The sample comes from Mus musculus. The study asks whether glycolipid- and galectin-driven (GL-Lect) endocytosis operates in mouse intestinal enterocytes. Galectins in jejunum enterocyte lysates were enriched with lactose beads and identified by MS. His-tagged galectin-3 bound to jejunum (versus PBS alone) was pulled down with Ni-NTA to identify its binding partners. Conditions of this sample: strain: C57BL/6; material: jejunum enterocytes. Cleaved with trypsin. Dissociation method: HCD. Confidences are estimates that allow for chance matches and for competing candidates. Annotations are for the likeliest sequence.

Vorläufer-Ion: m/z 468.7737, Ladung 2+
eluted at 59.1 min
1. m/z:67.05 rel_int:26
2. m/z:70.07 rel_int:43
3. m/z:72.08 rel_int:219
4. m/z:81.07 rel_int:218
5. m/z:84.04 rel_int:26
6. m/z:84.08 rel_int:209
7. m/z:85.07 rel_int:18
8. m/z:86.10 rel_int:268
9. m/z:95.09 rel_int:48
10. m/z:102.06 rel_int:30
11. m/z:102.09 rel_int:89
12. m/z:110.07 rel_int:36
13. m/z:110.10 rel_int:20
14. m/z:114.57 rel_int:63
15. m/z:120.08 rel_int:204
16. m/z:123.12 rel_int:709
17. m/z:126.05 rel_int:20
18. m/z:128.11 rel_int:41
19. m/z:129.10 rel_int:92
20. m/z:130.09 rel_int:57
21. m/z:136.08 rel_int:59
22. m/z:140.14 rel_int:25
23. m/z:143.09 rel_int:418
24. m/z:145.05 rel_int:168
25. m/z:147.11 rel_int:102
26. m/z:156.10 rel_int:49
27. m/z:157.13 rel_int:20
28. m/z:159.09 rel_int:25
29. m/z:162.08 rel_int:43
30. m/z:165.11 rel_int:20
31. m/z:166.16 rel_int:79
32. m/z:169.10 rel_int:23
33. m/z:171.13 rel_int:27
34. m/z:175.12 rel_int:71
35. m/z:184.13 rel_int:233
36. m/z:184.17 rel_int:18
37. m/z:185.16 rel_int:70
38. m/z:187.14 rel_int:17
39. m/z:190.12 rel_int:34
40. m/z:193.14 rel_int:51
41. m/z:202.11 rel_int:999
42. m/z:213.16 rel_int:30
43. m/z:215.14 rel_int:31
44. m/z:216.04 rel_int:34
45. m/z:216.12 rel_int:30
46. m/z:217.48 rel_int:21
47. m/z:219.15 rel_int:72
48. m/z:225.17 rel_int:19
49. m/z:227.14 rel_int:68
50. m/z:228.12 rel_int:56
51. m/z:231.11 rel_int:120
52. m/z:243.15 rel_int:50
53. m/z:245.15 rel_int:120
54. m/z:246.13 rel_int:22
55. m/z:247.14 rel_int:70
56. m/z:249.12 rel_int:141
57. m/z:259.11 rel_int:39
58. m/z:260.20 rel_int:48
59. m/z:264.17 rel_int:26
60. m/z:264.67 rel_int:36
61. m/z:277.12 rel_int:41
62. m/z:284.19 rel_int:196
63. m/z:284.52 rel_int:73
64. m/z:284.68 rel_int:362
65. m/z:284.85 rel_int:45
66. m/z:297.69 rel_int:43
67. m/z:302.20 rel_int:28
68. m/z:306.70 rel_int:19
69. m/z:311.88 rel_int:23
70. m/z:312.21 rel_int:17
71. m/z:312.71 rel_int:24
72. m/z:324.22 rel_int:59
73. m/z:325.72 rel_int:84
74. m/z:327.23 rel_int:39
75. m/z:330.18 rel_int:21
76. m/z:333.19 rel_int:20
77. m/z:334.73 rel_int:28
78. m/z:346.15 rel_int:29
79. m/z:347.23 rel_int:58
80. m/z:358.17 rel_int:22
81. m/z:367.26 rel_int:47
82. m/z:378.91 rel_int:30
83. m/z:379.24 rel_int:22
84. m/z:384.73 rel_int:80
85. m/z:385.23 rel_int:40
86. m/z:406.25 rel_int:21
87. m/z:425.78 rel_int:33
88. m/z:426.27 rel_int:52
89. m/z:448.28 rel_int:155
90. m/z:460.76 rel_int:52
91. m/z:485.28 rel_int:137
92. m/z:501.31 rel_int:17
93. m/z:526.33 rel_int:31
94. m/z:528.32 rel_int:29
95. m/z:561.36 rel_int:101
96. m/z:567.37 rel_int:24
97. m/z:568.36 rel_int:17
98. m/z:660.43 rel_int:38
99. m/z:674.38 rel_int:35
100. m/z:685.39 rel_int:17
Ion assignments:
m/z 147.11: y1
m/z 260.20: y2
m/z 347.23: y3
m/z 448.28: y4
m/z 561.36: y5
m/z 660.43: y6
m/z 277.12: b2
m/z 129.10: y1-H2O
m/z 130.09: y1-NH3
m/z 259.11: b2-H2O
m/z 358.17: b3-H2O
m/z 102.06: a1
m/z 249.12: a2
m/z 72.08: V immonium
m/z 84.04: E-H2O immonium
m/z 84.08: K-NH3 immonium
m/z 86.10: L/I immonium
m/z 120.08: F immonium
Top candidate: EFVITSLK (0.99)
Mods: none
Molecular formula: C44H73N9O13
Monoisotopic mass: 935.5328 Da
Cleavages seen: 6 of 7
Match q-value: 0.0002
Neutral mass: 935.533 Da
Residues whose order the peaks leave open: E1-F2